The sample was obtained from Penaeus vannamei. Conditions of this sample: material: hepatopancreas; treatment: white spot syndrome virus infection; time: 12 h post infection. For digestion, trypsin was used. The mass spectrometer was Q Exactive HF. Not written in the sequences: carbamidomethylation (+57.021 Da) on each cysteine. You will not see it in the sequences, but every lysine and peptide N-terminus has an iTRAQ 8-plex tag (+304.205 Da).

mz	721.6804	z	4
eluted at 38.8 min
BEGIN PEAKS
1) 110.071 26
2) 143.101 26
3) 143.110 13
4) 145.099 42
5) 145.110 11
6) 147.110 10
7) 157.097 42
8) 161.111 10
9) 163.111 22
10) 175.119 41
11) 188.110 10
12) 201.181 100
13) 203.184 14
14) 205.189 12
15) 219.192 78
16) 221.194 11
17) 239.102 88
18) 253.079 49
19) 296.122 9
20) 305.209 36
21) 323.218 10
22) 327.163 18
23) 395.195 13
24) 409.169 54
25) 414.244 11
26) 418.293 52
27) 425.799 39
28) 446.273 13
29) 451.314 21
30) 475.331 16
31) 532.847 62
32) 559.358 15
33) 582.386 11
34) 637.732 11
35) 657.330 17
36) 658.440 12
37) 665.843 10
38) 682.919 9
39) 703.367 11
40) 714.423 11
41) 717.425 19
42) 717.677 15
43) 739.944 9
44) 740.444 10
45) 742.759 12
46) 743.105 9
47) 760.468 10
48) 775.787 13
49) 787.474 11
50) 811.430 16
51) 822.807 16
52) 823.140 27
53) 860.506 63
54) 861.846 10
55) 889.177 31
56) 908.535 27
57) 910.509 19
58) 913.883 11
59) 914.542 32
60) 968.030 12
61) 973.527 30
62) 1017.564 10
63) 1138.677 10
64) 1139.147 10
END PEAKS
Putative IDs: {"IKVDVSNNKGEEVLATVR": 0.99}
Precursor error: -1.1 ppm
Intensity explained: 32%
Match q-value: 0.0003
Peak assignments: 175.12 = y1+, 418.29 = b1+, 425.80 = b2++, 446.27 = y4+, 475.33 = b3++, 532.85 = b4++, 559.36 = y5+, 582.39 = b5++, 637.73 = b9+++, 682.92 = b7++, 717.43 = precursor-NH3++++, 717.68 = precursor-NH3++++ iso1, 739.94 = b8++, 740.44 = b8++ iso1, 742.76 = b12+++, 775.79 = b13+++, 787.47 = y7+, 822.81 = y17+++, 823.14 = y17+++ iso1, 910.51 = y14++, 968.03 = y15++, 973.53 = y9+, 1017.56 = y16++